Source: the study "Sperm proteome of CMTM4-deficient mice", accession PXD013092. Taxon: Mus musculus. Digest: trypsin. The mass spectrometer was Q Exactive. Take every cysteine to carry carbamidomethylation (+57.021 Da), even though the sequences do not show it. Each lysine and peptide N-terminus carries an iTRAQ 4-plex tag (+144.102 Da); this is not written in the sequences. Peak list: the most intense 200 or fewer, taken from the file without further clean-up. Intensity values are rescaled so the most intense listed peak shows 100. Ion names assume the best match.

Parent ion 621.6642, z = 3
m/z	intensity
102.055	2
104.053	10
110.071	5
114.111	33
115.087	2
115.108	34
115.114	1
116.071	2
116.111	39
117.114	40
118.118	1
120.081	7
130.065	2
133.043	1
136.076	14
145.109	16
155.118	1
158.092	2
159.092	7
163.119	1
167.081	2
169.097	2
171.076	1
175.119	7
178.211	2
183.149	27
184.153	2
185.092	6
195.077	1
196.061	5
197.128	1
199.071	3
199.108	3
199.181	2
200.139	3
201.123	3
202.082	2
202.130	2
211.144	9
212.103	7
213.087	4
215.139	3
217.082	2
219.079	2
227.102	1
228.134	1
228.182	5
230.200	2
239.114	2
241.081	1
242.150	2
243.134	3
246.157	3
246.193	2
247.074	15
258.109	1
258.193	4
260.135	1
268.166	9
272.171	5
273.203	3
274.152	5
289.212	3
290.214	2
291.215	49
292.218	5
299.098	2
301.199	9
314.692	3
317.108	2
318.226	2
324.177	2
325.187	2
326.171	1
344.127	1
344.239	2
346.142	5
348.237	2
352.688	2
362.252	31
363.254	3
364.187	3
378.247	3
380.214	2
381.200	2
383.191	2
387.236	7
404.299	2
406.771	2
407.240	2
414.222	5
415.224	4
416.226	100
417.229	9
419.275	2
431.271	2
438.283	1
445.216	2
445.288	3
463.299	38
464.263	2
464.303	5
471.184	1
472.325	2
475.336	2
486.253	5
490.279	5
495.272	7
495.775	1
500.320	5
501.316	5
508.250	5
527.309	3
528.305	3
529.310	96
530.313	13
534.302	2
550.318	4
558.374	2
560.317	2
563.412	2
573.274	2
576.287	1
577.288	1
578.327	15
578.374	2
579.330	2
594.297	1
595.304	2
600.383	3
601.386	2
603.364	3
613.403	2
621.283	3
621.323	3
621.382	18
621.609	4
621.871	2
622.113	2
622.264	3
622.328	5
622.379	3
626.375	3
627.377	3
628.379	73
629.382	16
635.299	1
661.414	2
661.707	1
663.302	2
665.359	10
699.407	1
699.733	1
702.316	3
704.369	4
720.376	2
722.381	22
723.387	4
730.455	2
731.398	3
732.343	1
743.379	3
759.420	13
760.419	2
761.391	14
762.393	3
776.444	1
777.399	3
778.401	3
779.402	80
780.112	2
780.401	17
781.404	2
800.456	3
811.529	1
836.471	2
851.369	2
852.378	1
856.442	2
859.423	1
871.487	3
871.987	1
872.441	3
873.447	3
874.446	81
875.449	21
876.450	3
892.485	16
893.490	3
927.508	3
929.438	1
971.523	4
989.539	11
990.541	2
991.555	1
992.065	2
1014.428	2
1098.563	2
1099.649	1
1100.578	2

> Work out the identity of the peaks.
291.215 y1, 362.252 y2, 463.299 y3, 578.327 y4, 665.359 y5, 722.381 y6, 779.402 y7, 892.485 y8, 989.539 y9, 495.272 y9++, 202.130 b1, 301.199 b2, 416.226 b3, 529.310 b4, 628.379 b5, 759.420 b6, 874.446 b7, 344.239 y2-H2O, 445.288 y3-H2O, 560.317 y4-H2O, 324.177 y5-H2O++, 704.369 y6-H2O, 352.688 y6-H2O++, 761.391 y7-H2O, 381.200 y7-H2O++, 971.523 y9-H2O, 856.442 b7-H2O, 273.203 a2, 501.316 a4, 600.383 a5, 183.149 PL-CO internal, 185.092 DP-CO internal, 199.071 DT-H2O internal, 202.082 GGS internal, 211.144 PL internal, 213.087 DP internal, 217.082 DT internal, 219.079 MD-CO internal, 228.134 LGG internal, 247.074 MD internal, 268.166 PLG internal, 317.108 GGSD internal, 325.187 PLGG internal, 326.171 DPL internal, 344.127 MDP internal, 346.142 VMD internal, 383.191 DPLG internal, 104.053 imm. M, 145.109 cleaved tag, 114.111 tag reporter, 115.108 tag reporter, 115.114 tag reporter, 116.111 tag reporter, 117.114 tag reporter, 118.118 tag reporter M+1, 184.153 PL-CO internal M+1, 292.218 y1 M+1, 363.254 y2 M+1, 417.229 b3 M+1, 464.303 y3 M+1, 495.775 y9++ M+1, 530.313 b4 M+1, 579.330 y4 M+1, 601.386 a5 M+1, 629.382 b5 M+1, 723.387 y6 M+1, 760.419 b6 M+1, 762.393 y7-H2O M+1, 780.401 y7 M+1, 781.404 y7 M+2, 875.449 b7 M+1, 876.450 b7 M+2, 893.490 y8 M+1, 990.541 y9 M+1

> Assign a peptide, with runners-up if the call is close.
1. GVDIVMDPLGGSDTAK [near certain, 99%]

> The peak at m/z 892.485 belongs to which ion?
Peak at m/z 892.485, assigned y8: the last 8 residues (LGGSDTAK), charge 1+.

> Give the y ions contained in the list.
y1, y2, y3, y4, y5, y6, y7, y8 and y9.

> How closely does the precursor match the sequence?
Since the calculated m/z is 621.6639, the error works out to +0.5 ppm.

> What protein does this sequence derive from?
Synaptic vesicle membrane protein VAT-1 homolog (Vat1, Q62465), residues 269 to 284.